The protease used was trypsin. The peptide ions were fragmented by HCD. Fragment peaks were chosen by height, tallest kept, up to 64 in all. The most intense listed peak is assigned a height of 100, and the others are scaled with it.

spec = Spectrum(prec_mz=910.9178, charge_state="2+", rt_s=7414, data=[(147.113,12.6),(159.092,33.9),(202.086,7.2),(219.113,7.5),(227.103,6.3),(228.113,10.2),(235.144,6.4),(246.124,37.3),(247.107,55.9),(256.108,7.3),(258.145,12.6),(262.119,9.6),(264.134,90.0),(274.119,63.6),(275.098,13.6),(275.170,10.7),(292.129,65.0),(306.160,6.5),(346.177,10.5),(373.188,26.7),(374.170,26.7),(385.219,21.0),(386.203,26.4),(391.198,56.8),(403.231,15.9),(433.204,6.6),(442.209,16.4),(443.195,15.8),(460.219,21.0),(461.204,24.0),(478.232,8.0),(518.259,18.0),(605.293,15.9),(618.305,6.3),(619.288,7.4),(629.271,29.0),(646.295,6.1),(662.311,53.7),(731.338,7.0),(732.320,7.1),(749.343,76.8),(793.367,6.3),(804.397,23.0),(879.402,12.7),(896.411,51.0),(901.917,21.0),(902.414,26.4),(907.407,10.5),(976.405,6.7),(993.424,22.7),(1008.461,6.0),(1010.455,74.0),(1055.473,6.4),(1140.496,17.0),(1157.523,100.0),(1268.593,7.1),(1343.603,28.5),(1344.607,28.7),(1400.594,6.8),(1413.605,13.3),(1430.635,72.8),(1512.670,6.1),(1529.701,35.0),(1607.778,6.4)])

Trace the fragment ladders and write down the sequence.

Neutral mass 1819.821 Da (precursor m/z 910.9178, 2+).

y ions: C-terminus first, starting mass water plus a proton (19.018):
y1 147.113: +128.095 = K
y2 275.170: +128.057 = Q
y3 403.231: +128.061 = Q
y4 518.259: +115.028 = D
y5 605.293: +87.034 = S
y6 662.311: +57.018 = G
y7 749.343: +87.032 = S
y8 896.411: +147.068 = F
y9 1010.455: +114.044 = N
y10 1157.523: +147.068 = F
y11 1343.603: +186.080 = W
y12 1430.635: +87.032 = S
y13 1529.701: +99.066 = V
Step from the last y ion to MH+: 291.13 = a gap consistent with Q + Y

b series, N-terminal end first, starting from the mass of a proton (1.007):
b2 292.129: +291.122 = a gap consistent with Q + Y
b3 391.198: +99.069 = V
b4 478.232: +87.034 = S

From these steps alone: [291.122]VSWFNFSGSDQQK.

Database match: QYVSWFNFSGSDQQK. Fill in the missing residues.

QY weighs 291.122, for the gap of 291.122.
The whole peptide comes to 1819.817 Da, against 1819.821 measured.

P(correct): 0.99
What each peak is: 147.113 y1, 159.092 immonium W, 258.145 y2-NH3, 262.119 int FN, 264.134 a2, 274.119 b2-H2O, 275.170 y2, 292.129 b2, 373.188 b3-H2O, 374.170 b3-NH3, 385.219 y3-H2O, 386.203 y3-NH3, 391.198 b3, 403.231 y3, 460.219 b4-H2O, 461.204 b4-NH3, 478.232 b4, 518.259 y4, 605.293 y5, 646.295 b5-H2O, 662.311 y6, 731.338 y7-H2O, 732.320 y7-NH3, 749.343 y7, 793.367 b6-H2O, 896.411 y8, 901.917 precursor-H2O++, 902.414 precursor-H2O++ iso1, 907.407 b7-H2O, 993.424 y9-NH3, 1010.455 y9, 1055.473 b8-NH3, 1140.496 y10-NH3, 1157.523 y10, 1343.603 y11, 1344.607 y11 iso1, 1400.594 b12-H2O, 1413.605 y12-NH3, 1430.635 y12, 1512.670 y13-NH3, 1529.701 y13